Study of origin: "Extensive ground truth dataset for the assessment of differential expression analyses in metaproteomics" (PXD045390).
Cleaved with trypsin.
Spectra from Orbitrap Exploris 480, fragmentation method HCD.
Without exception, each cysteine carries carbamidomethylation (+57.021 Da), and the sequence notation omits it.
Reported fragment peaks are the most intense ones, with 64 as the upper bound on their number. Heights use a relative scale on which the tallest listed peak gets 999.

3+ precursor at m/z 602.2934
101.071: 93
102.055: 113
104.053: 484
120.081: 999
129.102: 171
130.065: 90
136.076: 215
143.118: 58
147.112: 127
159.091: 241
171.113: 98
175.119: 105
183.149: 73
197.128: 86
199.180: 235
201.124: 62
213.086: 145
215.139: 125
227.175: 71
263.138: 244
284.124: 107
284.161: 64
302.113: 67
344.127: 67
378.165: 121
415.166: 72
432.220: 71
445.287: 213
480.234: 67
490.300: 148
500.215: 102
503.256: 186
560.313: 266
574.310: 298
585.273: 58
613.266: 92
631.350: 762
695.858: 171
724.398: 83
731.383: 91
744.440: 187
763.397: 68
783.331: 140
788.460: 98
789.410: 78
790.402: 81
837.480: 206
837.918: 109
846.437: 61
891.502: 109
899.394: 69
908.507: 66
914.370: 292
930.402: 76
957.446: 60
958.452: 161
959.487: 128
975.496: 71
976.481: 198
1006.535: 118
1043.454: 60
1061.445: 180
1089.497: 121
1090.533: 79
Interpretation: MPDAPTWDFIADAARK
Match probability: 99%
Alternative assignments: n/a
Theoretical neutral mass: 1803.8614 Da; Explained intensity: 52%; Bond coverage: 10 of 15; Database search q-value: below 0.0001; Order not fixed by the main ion series: M1-D3, P5-T6, A13-R15
Peak assignments:
104.053 → immonium M
120.081 → immonium F
129.102 → y(1)-H2O
147.112 → y(1)
159.091 → immonium W
213.086 → int PD
284.124 → int PDA
302.113 → int WD
344.127 → b(3)
415.166 → b(4)
445.287 → y(4)
500.215 → int PTWD
560.313 → y(5)
585.273 → a(6)
613.266 → b(6)
631.350 → y(6)
695.858 → y(12)++
731.383 → y(13)++
744.440 → y(7)
891.502 → y(8)
914.370 → b(8)
1006.535 → y(9)
1061.445 → b(9)